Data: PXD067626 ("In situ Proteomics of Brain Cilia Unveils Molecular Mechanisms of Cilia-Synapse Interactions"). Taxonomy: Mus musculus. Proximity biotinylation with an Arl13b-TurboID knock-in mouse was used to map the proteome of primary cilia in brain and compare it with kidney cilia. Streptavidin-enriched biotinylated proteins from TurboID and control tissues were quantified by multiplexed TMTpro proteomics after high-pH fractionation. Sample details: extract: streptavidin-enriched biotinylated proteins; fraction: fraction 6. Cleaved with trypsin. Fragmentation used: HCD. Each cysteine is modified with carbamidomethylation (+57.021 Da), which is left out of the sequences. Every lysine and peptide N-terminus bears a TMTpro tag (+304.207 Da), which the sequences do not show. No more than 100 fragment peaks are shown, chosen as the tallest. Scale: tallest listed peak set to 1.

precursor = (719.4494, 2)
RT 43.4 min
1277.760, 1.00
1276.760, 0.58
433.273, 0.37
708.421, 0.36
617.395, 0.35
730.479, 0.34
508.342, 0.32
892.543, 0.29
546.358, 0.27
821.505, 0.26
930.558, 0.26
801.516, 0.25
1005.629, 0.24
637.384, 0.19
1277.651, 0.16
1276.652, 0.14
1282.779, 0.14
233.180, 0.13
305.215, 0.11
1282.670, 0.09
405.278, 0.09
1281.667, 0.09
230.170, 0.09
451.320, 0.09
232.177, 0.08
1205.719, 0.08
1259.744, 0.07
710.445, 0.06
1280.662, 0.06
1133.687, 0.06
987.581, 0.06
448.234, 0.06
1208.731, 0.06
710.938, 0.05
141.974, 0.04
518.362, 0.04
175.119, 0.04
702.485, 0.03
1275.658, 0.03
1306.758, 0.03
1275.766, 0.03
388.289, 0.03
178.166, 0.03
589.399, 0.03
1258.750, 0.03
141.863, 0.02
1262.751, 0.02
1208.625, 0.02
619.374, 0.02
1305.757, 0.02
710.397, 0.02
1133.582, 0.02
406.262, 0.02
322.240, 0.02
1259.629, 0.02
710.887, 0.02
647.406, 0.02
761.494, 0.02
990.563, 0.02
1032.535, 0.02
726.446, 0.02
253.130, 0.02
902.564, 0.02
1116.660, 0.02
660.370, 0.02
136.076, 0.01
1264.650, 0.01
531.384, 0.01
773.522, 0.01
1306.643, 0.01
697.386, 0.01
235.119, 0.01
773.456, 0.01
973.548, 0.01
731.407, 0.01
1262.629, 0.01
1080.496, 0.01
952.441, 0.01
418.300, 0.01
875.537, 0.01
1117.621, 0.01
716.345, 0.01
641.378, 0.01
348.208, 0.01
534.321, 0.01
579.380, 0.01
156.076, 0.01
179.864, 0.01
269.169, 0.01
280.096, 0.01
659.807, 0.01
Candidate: QLALAEGK
Estimated confidence: confident, 99%
Competing matches: none in contention
Mods: only the fixed ones; Calculated monoisotopic mass: 1436.8848 Da; Mass error: -0.4 ppm; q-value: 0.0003; Organism: Mus musculus; Observed mass: 1436.884 Da
Peak identities:
- y1+, 451.320
- y2+, 508.342
- y3+, 637.384
- y4+, 708.421
- y5+, 821.505
- y6+, 892.543
- y7+, 1005.629
- b1+, 433.273
- b2+, 546.358
- b3+, 617.395
- b4+, 730.479
- b5+, 801.516
- b6+, 930.558
- b7+, 987.581
- y3-H2O+, 619.374
- a1+, 405.278
- a2+, 518.362
- a3+, 589.399
- a4+, 702.485
- a5+, 773.522
- a6+, 902.564
- precursor-H2O++, 710.445
- precursor-NH3++, 710.938
- tag ion, 305.215